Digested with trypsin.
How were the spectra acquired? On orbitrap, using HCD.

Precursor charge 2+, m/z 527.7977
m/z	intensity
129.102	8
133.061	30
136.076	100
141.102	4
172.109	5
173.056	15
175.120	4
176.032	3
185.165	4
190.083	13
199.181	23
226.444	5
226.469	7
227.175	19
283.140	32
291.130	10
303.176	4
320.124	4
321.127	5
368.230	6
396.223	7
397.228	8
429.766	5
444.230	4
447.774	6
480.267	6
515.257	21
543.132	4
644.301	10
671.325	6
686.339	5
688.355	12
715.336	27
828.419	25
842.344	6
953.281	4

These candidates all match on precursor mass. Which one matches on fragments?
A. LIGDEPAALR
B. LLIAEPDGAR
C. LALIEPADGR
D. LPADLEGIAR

The answer is LLIAEPDGAR, option B. Matching the b and y ions to the spectrum gives 3 for A, 7 for B, 3 for C and 1 for D.

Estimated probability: 99%
Matched peaks:
715.34 → y7
828.42 → y8
199.18 → a2
515.26 → y5
227.18 → b2
644.30 → y6
303.18 → y3
175.12 → y1